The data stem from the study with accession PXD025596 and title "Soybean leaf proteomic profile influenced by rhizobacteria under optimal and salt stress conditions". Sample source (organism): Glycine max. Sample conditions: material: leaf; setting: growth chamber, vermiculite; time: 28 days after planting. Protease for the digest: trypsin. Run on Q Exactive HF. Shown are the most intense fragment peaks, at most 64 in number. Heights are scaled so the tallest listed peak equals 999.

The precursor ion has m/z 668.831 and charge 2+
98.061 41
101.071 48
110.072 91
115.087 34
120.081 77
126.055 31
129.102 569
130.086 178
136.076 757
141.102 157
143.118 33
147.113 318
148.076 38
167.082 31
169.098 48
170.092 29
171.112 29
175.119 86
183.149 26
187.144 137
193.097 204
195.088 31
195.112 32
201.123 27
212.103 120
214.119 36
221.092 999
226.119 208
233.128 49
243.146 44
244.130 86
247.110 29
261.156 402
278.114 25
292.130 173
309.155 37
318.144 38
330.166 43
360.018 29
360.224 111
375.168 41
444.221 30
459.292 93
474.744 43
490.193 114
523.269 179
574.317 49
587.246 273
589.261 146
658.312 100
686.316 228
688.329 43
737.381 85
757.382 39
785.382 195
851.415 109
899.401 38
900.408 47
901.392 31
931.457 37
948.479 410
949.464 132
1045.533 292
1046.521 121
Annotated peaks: y1 +K 147.11; y2 +N 261.16; y3 +V 360.22; y4 +V 459.29; y5 +D 574.32; y6 +Y 737.38; y8 +PN 948.48; y8^2+ 474.74; y9 +P 1045.53; y9^2+ 523.27; b2 +YG 221.09; b3 +A 292.13; y1-18 129.10; y1-17 130.09; y2-18 243.15; y2-17 244.13; y8-17 931.46; a2 193.10; internal-AP-28 141.10; internal-AP 169.10; internal-PP 195.11; internal-PN 212.10; internal-VN 214.12; internal-GAP 226.12; internal-NY 278.11; internal-PPN 309.16; internal-PNY 375.17; internal-PNYD 490.19; internal-PPNYD 587.25; internal-PNYDV 589.26; internal-PPNYDV 686.32; internal-PNYDVV 688.33; immonium Y 136.08
Assignment: YGAPPNYDVVNK (secure)
Chemical formula: C61H89N15O19
Monoisotopic mass: 1335.6459 Da
Share of listed intensity explained: 78%
Backbone bonds with an ion: 9 of 11
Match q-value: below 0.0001